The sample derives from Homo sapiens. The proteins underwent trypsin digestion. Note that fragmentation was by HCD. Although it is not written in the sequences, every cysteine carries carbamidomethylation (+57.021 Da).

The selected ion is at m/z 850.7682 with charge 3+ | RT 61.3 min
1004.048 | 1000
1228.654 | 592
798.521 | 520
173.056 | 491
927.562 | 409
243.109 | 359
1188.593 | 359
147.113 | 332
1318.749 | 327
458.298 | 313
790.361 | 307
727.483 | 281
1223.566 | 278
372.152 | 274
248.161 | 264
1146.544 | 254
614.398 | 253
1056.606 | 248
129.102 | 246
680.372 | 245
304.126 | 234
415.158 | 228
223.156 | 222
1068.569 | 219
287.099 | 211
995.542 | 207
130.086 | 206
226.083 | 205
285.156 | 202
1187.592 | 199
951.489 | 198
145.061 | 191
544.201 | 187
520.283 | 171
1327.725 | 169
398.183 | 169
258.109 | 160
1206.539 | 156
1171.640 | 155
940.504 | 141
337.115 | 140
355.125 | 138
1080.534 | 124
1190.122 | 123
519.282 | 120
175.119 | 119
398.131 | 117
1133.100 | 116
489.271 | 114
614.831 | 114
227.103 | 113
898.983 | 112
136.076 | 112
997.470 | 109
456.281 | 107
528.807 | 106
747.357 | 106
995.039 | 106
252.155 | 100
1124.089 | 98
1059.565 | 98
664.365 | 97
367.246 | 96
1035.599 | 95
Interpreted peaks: 147.113 is y1, 248.161 is y2, 458.298 is y4, 614.398 is y5, 727.483 is y6, 798.521 is y7, 927.562 is y8, 1056.606 is y9, 528.807 is y9++, 1171.640 is y10, 1228.654 is y11, 614.831 is y11++, 1327.725 is y12, 664.365 is y12++, 898.983 is y16++, 1004.048 is y18++, 1068.569 is y19++, 173.056 is b1, 287.099 is b2, 415.158 is b3, 544.201 is b4, 997.470 is b8, 1223.566 is b10, 129.102 is y1-H2O, 130.086 is y1-NH3, 995.039 is y18-H2O++, 995.542 is y18-NH3++, 1059.565 is y19-H2O++, 1124.089 is y20-NH3++, 398.131 is b3-NH3, 1206.539 is b10-NH3, 145.061 is a1, 227.103 is int. EP, 243.109 is int. NQ, 258.109 is int. QE, 367.246 is int. PLR, 372.152 is int. NQE, 680.372 is int. PLRSPE
Match: (carb)-ENQEPLRSPEVGDEEALRPLTK - 99%
Mods: carbamylation on the N-terminus
Formula: C107H176N32O40
Matched intensity: 68%
Bonds covered: 17 of 21
Source protein: Nestin (NES, P48681)
Measured neutral mass: 2549.283 Da
Order taken from the database: P5-L6, R7-S8, P9-E10, P19-L20